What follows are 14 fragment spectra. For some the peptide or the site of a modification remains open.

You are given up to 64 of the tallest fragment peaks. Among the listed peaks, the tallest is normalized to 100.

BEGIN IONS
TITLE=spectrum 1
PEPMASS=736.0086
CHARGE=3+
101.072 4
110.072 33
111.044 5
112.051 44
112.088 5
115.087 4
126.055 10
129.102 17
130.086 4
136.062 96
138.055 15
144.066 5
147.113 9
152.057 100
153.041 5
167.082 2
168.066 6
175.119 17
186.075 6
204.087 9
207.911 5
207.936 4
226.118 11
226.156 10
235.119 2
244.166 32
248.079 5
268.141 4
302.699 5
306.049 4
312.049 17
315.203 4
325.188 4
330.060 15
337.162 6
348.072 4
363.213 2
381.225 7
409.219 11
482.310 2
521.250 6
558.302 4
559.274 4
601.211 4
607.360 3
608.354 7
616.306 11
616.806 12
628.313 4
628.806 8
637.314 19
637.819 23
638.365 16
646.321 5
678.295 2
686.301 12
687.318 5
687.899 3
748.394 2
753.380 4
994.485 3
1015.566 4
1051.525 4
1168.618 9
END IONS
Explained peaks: y1 +K = 147.113; y2 +P = 244.166; y3 +A = 315.203; b4 = 409.219; y1-H2O = 129.102; y1-NH3 = 130.086; y2-H2O = 226.156; y10-H3PO4 = 994.485; b10-H3PO4 = 1015.566; a4 = 381.225; imm. Q = 101.072; imm. H = 110.072
Top hit: ATVHPQVKAT[Phospho]PQS[Phospho]ADQAAPK isolated at M+1
Match probability: 90%
Other possibilities: n/a
Chemical formula: C88H147N27O35P2

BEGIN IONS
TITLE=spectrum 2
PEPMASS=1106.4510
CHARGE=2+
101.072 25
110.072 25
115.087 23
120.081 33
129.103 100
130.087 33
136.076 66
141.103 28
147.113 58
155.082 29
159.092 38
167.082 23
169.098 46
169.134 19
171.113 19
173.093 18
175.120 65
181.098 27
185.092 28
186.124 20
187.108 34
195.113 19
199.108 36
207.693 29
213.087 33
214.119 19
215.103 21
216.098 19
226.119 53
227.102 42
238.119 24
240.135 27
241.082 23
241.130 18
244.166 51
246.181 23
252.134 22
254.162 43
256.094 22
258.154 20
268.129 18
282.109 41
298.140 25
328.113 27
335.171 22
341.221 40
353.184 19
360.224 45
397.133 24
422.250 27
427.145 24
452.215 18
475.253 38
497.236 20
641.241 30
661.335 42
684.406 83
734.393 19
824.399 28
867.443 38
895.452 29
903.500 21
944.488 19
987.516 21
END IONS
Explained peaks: y1 +K = 147.113; y2 +V = 246.181; y3 +N = 360.224; y4 +D = 475.253; y5 +W = 661.335; y6 +Y = 824.399; y1-H2O = 129.103; y1-NH3 = 130.087; b3-H3PO4 = 256.094; imm. Q = 101.072; imm. Y = 136.076; imm. W = 159.092
Top hit: ADS[Phospho]PDDTKDYQAYWDNVK isolated at M+1
Match probability: 75%
Other possibilities: ADSPDDT[Phospho]KDYQAYWDNVK isolated at M+1 10%; ADSPDDTKDY[Phospho]QAYWDNVK isolated at M+1 5%
The site of the modification is ambiguous.

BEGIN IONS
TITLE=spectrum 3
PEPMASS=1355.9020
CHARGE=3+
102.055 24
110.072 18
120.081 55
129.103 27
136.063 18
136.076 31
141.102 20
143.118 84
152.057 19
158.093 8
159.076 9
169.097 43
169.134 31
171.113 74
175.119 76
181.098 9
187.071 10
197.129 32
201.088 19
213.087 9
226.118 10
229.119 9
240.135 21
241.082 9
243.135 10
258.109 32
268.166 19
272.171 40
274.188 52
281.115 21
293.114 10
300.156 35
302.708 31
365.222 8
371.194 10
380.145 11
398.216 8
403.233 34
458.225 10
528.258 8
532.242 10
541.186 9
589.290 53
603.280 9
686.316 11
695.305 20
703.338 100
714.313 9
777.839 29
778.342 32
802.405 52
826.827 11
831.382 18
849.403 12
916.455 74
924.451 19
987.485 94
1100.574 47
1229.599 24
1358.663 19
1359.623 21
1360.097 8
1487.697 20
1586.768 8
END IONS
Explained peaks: y1 +R = 175.119; y2 +V = 274.188; y3 +E = 403.233; y5 +GE = 589.290; y6 +N = 703.338; y7 +V = 802.405; y8 +N = 916.455; y9 +A = 987.485; y10 +L = 1100.574; y11 +E = 1229.599; y12 +E = 1358.663; y13 +E = 1487.697; y14 +V = 1586.768; b2 +GL = 171.113; b3 +E = 300.156; b4 +A = 371.194; b5 +S = 458.225; b8 +YEV = 849.403; y1-NH3 = 158.093; y6-NH3 = 686.316; b6-H2O = 603.280; b8-H2O = 831.382; a2 = 143.118; internal AS = 159.076; internal GE = 187.071; internal EA = 201.088; internal DP = 213.087; internal EV = 229.119; internal LE = 243.135; internal YE = 293.114; internal SYE = 380.145; imm. E = 102.055; imm. H = 110.072; imm. Y = 136.076
Top hit: GLEASYEVLGDPS[Phospho]HS[Phospho]EATSGSEDVEEELANVNGEEVR isolated at M+1
Match probability: 15%
Other possibilities: GLEASYEVLGDPS[Phospho]HSEATS[Phospho]GSEDVEEELANVNGEEVR isolated at M+1 15%; GLEASYEVLGDPS[Phospho]HSEATSGS[Phospho]EDVEEELANVNGEEVR isolated at M+1 15%; GLEASYEVLGDPS[Phospho]HSEAT[Phospho]SGSEDVEEELANVNGEEVR isolated at M+1 10%; something unlisted 45%
The site of the modification is ambiguous.

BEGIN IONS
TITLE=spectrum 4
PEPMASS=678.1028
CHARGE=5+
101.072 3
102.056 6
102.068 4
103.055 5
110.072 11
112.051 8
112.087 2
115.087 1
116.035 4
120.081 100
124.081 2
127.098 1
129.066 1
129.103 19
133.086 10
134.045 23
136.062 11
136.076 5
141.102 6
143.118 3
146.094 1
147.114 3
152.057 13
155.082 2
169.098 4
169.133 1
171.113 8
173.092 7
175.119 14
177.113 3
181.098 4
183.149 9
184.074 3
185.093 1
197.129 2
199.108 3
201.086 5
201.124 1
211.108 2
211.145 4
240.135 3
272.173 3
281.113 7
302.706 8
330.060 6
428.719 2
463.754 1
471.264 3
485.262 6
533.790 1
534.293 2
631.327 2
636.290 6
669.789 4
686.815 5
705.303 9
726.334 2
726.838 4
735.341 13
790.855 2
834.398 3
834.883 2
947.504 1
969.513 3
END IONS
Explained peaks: y1 +R = 175.119; y5 = 631.327; y11^2+ = 636.290; y12^2+ +T = 686.815; y13^2+ +P = 735.341; y15^2+ +PT = 834.398; b2 +AP = 169.098; b19^3+ = 705.303; y13-H2O^2+ = 726.334; a2 = 141.102; imm. H = 110.072; imm. R-NH3 = 112.087; y13-H2O^2+ 13C = 726.838
Top hit: APSHWDSAVHHDS[Phospho]PLPTPTTATHDDDANRR isolated at M+2
Match probability: 35%
Other possibilities: APS[Phospho]HWDSAVHHDSPLPTPTTATHDDDANRR isolated at M+2 10%; APSHWDS[Phospho]AVHHDSPLPTPTTATHDDDANRR isolated at M+2 10%; something unlisted 45%
The site of the modification is ambiguous.

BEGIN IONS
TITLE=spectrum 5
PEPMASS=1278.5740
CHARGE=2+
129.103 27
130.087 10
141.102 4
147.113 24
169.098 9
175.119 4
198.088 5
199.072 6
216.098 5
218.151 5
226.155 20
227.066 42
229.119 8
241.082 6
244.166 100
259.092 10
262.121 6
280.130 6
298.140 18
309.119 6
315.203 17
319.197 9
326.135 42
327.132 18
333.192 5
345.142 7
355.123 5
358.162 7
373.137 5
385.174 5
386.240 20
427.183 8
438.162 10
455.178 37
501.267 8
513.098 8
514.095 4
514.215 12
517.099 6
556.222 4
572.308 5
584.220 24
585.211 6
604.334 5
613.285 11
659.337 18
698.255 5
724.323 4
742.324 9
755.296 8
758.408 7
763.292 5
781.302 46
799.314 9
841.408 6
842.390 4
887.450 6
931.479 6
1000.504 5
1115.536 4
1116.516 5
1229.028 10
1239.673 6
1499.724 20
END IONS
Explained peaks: y1 +K = 147.113; y2 +A = 218.151; y3 +T = 319.197; y6 +ADV = 604.334; y9 +PTE = 931.479; b3 +FGG = 262.121; y1-H2O = 129.103; y1-NH3 = 130.087; y10-H3PO4 = 1000.504; y11-H3PO4 = 1115.536
Top hit: FGGVGSAGGLNPETPDS[Phospho]PTEADVTAK isolated at M+2
Match probability: 80%
Other possibilities: something unlisted 20%

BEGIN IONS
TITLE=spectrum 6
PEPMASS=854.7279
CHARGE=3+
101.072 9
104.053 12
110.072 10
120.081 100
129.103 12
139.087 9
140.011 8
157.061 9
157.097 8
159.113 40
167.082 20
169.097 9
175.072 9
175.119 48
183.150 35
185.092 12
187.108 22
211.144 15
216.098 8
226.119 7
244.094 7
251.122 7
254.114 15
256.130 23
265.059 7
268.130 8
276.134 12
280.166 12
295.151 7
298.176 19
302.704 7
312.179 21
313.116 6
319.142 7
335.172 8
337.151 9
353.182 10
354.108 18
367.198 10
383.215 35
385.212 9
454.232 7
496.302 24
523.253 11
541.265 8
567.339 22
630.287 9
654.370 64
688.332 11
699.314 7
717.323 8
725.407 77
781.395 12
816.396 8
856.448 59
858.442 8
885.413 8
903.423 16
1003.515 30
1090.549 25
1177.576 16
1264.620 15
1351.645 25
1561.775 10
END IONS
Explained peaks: y1 +R = 175.119; y2 +H = 312.179; y3 +A = 383.215; y4 +L = 496.302; y5 +A = 567.339; y6 +S = 654.370; y7 +A = 725.407; y8 +M = 856.448; y9 +F = 1003.515; y10 +S = 1090.549; y11 +S = 1177.576; y12 +S = 1264.620; y13 +S = 1351.645; y15 +PI = 1561.775; y15^2+ = 781.395; b2 +SV = 187.108; b3 +S[Phospho] = 354.108; y2-NH3 = 295.151; b2-H2O = 169.097; b3-H3PO4 = 256.130; b4-H3PO4 = 353.182; b6-H3PO4 = 541.265; b7-H3PO4 = 688.332; b8-H3PO4 = 816.396; b9-H3PO4 = 903.423; a2 = 159.113; internal SS-H2O = 157.061; internal PS-CO = 157.097; internal PS-H2O = 167.082; internal SS = 175.072; internal PI-CO = 183.150; internal PS = 185.092; internal PI = 211.144; internal QS = 216.098; internal S[Phospho]P = 265.059; internal FQ = 276.134; internal SPI-H2O = 280.166; internal SPI = 298.176; internal SPIS = 385.212; imm. Q = 101.072; imm. M = 104.053; imm. H = 110.072; imm. F = 120.081
Top hit: SVS[Phospho]PSTFQSPISSSSFMASALAHR
Match probability: 90%
Other possibilities: n/a
Chemical formula: C107H169N30O39PS
Termini: one end was not made by the enzyme

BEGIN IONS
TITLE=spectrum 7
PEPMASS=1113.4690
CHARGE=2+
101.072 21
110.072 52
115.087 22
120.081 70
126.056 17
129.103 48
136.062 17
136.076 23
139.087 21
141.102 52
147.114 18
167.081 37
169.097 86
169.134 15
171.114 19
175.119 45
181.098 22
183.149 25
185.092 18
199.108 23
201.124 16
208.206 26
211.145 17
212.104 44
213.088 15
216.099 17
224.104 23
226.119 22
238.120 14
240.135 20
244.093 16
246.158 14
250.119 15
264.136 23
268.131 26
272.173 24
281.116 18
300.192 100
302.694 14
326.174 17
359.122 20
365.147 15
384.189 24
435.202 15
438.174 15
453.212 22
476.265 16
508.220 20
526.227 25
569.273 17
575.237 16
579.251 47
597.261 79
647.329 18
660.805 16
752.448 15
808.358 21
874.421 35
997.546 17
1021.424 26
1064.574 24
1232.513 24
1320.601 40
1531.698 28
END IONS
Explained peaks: y3 +PAL = 300.192; y8 = 874.421; y12 = 1320.601; y12^2+ = 660.805; y14 +PN = 1531.698; b7-H3PO4 = 526.227; b8-H3PO4 = 597.261; b10-H3PO4 = 808.358; internal TGG = 216.099; internal GAP = 226.119; internal PTGGA = 384.189; internal HNEG = 438.174; imm. H = 110.072; imm. F = 120.081
Top hit: S[Phospho]GSPTGGAPNPFSDHNEGHPAL
Match probability: 50%
Other possibilities: SGS[Phospho]PTGGAPNPFSDHNEGHPAL 10%; something unlisted 40%
The site of the modification is ambiguous.

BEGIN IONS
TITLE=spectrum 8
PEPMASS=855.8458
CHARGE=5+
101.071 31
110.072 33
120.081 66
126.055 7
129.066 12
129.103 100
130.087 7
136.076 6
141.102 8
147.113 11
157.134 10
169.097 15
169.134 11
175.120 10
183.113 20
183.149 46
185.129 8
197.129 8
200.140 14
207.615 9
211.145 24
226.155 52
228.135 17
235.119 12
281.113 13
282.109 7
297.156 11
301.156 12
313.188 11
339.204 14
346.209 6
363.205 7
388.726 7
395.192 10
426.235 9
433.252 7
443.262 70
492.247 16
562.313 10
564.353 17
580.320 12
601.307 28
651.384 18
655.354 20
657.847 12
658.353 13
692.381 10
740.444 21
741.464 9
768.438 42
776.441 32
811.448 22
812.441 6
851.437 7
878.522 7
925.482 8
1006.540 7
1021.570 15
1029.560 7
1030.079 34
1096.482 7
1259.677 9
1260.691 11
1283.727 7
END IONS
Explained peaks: y1 +K = 147.113; y3 +AQ = 346.209; y4 +P = 443.262; y5 +H = 580.320; y7 +PV = 776.441; y7^2+ = 388.726; y19^2+ = 1030.079; b2 +GA = 129.066; b3 +V = 228.135; y1-H2O = 129.103; y1-NH3 = 130.087; y4-NH3 = 426.235; y19-NH3^2+ = 1021.570; a2 = 101.071; a3 = 200.140; internal QPA = 297.156; internal ALQ = 313.188; internal PLQ = 339.204; internal PKPLQ = 564.353; internal PKPLQS = 651.384; imm. H = 110.072; imm. F = 120.081
Top hit: GAVPKPLQSPDS[Phospho]PNGDDLFAKPLGRPPQQPALQPVHPAQK isolated at M+2
Match probability: 30%
Other possibilities: GAVPKPLQS[Phospho]PDSPNGDDLFAKPLGRPPQQPALQPVHPAQK isolated at M+2 20%; GAVPKPLQSPDS[Phospho]PN[Deamidated]GDDLFAKPLGRPPQQPALQPVHPAQK isolated at M+1 5%; something unlisted 45%

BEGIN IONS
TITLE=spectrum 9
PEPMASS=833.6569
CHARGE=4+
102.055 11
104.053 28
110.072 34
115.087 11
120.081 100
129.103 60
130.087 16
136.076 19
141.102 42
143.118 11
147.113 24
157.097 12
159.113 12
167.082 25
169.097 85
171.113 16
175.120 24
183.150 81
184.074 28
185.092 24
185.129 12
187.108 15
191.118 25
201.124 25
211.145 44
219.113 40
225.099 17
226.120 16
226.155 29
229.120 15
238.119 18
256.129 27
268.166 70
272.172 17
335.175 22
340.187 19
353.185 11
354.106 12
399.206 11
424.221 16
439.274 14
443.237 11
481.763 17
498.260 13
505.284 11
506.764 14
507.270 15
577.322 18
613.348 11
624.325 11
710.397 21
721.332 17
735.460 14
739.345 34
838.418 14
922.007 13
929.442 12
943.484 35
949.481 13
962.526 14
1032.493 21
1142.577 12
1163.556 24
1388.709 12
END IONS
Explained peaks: y1 +K = 147.113; y3 +GM = 335.175; y5 +GL = 505.284; y9 = 929.442; y11 +PH = 1163.556; y13 +PK = 1388.709; y16^2+ +EAS = 838.418; y18^2+ +PI = 943.484; y22^2+ = 1142.577; b2 +SV = 187.108; b3 +S[Phospho] = 354.106; y1-H2O = 129.103; y1-NH3 = 130.087; b2-H2O = 169.097; b3-H3PO4 = 256.129; b4-H3PO4 = 353.185; b5-H3PO4 = 424.221; b8-H3PO4 = 739.345; b10-H3PO4 = 949.481; a2 = 159.113; internal PAV = 268.166; internal PIE = 340.187; internal PAVM = 399.206; internal PIEAS = 498.260; imm. E = 102.055; imm. M = 104.053; imm. H = 110.072; imm. Y = 136.076
Top hit: SVS[Phospho]PAPSMPLPAVMPIEASPKPHSSSYGLGMK isolated at M+1
Match probability: 60%
Other possibilities: S[Phospho]VSPAPSMPLPAVMPIEASPKPHSSSYGLGMK isolated at M+1 25%
The site of the modification is ambiguous.

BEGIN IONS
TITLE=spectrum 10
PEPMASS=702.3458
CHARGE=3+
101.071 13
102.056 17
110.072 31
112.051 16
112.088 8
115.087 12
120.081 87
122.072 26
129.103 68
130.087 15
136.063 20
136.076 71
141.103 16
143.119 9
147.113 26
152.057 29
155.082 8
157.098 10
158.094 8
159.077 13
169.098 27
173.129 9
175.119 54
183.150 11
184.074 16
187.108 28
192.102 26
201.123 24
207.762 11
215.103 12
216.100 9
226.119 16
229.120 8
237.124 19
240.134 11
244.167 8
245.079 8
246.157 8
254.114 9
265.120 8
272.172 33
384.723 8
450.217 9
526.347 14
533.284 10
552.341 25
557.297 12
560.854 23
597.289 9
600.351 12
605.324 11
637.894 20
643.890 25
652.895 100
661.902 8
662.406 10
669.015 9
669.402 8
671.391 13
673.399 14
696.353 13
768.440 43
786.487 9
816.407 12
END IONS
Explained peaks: y1 +R = 175.119; y2 +P = 272.172; y6 = 600.351; y7 +A = 671.391; y8 +P = 768.440; y8^2+ = 384.723; y1-NH3 = 158.094; parent-H3PO4^3+ = 669.015; imm. E = 102.056; imm. R-NH3 = 112.088
Top hit: DRLGKGPS[Phospho]SDELPAGLASPR isolated at M+2
Match probability: 40%
Other possibilities: DRLGKGPSS[Phospho]DELPAGLASPR isolated at M+2 35%; something unlisted 25%
The site of the modification is ambiguous.

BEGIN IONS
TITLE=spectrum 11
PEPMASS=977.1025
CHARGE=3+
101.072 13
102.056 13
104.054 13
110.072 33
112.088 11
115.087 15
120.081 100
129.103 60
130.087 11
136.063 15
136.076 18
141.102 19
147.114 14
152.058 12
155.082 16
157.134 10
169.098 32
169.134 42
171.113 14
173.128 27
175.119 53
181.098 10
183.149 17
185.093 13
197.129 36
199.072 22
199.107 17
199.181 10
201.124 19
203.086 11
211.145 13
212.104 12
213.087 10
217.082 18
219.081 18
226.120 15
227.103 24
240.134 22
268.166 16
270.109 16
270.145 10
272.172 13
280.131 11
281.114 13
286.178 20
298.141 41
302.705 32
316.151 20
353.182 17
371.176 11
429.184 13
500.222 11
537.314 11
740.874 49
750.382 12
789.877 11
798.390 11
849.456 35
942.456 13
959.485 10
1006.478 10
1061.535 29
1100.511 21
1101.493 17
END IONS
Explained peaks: y1 +R = 175.119; y8 = 849.456; y10 +PD = 1061.535; b2 +ES = 217.082; b3 +V = 316.151; y14-H3PO4^2+ = 740.874; y15-H3PO4^2+ = 798.390; y18-H3PO4^2+ = 1006.478; y20-H3PO4^2+ = 1100.511; b2-H2O = 199.072; b3-H2O = 298.141; b4-H2O = 429.184; b5-H2O = 500.222; a1 = 102.056; imm. M = 104.054; imm. H = 110.072; imm. R-NH3 = 112.088; imm. F = 120.081
Top hit: ESVMALGMEWTN[Deamidated]GRHS[Phospho]PDAFANLSAR isolated at M+1
Match probability: 85%
Other possibilities: something unlisted 15%
Chemical formula: C121H187N36O43PS2

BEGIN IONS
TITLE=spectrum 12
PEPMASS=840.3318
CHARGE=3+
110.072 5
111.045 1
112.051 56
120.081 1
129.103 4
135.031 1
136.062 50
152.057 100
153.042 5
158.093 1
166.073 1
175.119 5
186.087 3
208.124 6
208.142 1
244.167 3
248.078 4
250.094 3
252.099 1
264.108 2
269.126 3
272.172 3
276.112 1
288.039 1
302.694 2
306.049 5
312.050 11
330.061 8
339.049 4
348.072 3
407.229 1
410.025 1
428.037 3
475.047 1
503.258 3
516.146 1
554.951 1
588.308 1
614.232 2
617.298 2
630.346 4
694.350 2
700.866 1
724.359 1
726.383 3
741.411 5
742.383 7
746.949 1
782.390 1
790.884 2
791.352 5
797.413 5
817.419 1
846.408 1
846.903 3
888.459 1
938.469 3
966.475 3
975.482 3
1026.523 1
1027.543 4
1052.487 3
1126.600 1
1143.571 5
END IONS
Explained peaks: y1 +R = 175.119; y5 = 503.258; y6 +N = 617.298; y8 +SI = 817.419; y9 +A = 888.459; y10 +S = 975.482; y12 +PA = 1143.571; y16^2+ = 846.408; y1-NH3 = 158.093; y16-H3PO4^2+ = 797.413; imm. H = 110.072
Top hit: S[Phospho]SHGPDS[Phospho]PRQS[Phospho]PASASINPSSGR
Match probability: 55%
Other possibilities: S[Phospho]S[Phospho]HGPDSPRQS[Phospho]PASASINPSSGR 25%; SS[Phospho]HGPDS[Phospho]PRQS[Phospho]PASASINPSSGR 10%
The site of the modification is ambiguous.

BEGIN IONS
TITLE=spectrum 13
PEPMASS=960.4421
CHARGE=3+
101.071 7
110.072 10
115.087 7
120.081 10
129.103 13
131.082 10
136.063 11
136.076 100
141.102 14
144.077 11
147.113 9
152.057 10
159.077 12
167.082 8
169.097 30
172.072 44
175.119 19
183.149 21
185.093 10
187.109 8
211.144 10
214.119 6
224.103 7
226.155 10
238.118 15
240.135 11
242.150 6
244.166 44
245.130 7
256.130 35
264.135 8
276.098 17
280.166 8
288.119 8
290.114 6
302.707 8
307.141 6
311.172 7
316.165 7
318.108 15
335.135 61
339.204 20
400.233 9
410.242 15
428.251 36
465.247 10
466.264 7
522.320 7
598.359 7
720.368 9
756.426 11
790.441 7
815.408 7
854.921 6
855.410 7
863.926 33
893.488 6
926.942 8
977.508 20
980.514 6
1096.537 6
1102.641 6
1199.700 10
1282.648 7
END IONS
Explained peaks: y1 +K = 147.113; y2 +P = 244.166; y4 +PS = 428.251; y6 +GL = 598.359; y8 +SA = 756.426; y9 +H = 893.488; y10 +S = 980.514; y13 +SSQ = 1282.648; y17^2+ = 863.926; b2 +NG = 172.072; b3 +Y = 335.135; y1-H2O = 129.103; y2-H2O = 226.155; y4-H2O = 410.242; y17-H2O^2+ = 854.921; y17-NH3^2+ = 855.410; y19-H3PO4^2+ = 926.942; b3-NH3 = 318.108; a2 = 144.077; a3 = 307.141; internal AS-CO = 131.082; internal PA-CO = 141.102; internal AS = 159.077; internal SP-H2O = 167.082; internal PA = 169.097; internal PI-CO = 183.149; internal SP = 185.093; internal PI = 211.144; internal PAS-H2O = 238.118; internal IQ = 242.150; internal PAS = 256.130; internal PIQ = 339.204; internal PASPI = 466.264; imm. Q = 101.071; imm. H = 110.072; imm. Y = 136.076
Top hit: NGYPASPIQGS[Phospho]PPSYSSQSHSAGLPSPK isolated at M+1
Match probability: 60%
Other possibilities: NGYPAS[Phospho]PIQGSPPSYSSQSHSAGLPSPK isolated at M+1 25%; something unlisted 15%
The site of the modification is ambiguous.

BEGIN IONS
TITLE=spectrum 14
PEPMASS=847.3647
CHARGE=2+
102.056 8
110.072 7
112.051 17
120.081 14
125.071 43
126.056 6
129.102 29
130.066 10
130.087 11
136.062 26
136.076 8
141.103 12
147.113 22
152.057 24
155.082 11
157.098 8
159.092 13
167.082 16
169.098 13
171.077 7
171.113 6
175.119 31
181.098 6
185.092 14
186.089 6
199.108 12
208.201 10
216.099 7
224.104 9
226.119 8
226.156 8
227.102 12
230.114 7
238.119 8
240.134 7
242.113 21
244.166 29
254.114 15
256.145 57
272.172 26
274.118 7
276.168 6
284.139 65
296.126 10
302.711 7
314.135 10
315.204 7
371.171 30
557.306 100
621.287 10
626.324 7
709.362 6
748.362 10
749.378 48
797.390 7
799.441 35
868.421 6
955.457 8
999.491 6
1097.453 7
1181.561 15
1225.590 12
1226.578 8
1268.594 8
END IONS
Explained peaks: y1 +R = 175.119; y2 +T = 276.168; y5 +PPS = 557.306; y10 = 1097.453; b2 +PW = 284.139; b3 +S = 371.171; y6-H3PO4 = 626.324; y10-H3PO4 = 999.491; y12-H3PO4 = 1225.590; a2 = 256.145; internal SPE-H2O = 296.126; internal SPE = 314.135; imm. E = 102.056; imm. W = 159.092
Top hit: PWSPESANTS[Phospho]PPSTR
Match probability: 70%
Other possibilities: PWSPES[Phospho]ANTSPPSTR 5%; something unlisted 25%
The site of the modification is ambiguous.

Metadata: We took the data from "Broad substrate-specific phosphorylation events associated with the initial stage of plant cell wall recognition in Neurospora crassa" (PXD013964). Sample origin: Neurospora crassa. Peptides were generated by digestion with trypsin. The peptides were measured on Q Exactive.